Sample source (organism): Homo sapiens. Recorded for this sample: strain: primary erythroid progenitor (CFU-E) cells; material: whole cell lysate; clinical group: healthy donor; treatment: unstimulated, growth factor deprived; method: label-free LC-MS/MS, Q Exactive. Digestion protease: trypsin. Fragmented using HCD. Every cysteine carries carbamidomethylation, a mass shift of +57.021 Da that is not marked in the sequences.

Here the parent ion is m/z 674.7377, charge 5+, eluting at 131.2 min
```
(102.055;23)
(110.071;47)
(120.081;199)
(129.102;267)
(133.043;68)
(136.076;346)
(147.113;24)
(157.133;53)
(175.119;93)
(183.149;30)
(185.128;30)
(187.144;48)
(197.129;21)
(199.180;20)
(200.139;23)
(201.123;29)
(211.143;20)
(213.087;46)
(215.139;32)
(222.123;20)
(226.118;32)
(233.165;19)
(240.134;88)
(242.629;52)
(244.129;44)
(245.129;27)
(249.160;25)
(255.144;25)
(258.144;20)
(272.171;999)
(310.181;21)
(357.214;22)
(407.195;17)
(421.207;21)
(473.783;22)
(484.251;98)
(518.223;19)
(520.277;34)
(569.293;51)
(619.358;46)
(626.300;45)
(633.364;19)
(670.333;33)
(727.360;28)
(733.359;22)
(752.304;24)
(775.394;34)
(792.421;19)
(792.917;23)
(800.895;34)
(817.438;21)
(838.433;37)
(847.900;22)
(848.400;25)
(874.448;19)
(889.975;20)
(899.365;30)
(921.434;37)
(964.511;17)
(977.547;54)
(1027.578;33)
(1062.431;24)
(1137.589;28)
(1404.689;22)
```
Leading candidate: EKYDTDFYILDKYPLAVRPFYTM(ox)PDPR
Assignment confidence: 0.90
PTMs: oxidation on M23; Theoretical neutral mass: 3368.6428 Da; Backbone bonds with an ion: 9 of 26; Source protein: Aspartate--tRNA ligase, cytoplasmic (DARS1, P14868); Protein positions: 382-408; Organism: Homo sapiens; Neutral mass: 3368.652 Da
Fragment assignments: y1 +R at 175.119 | y2 +P at 272.171 | y4 +PD at 484.251 | y4(2+) at 242.629 | y12(2+) at 733.359 | y14(2+) +PL at 838.433 | b2 +EK at 258.144 | b3 +Y at 421.207 | b6 +DTD at 752.304 | b8 +FY at 1062.431 | b13(2+) at 847.900 | y2-NH3 at 255.144 | b2-H2O at 240.134 | b4-H2O at 518.223 | a1 at 102.055 | internal-LA-CO at 157.133 | internal-PL-CO at 183.149 | internal-LA at 185.128 | internal-PL at 211.143 | internal-PD at 213.087 | internal-DK at 244.129 | internal-PF at 245.129 | internal-LDK at 357.214 | internal-KYD at 407.195 | internal-LDKY at 520.277 | imm F at 120.081 | imm Y at 136.076 | b13(2+) iso1 at 848.400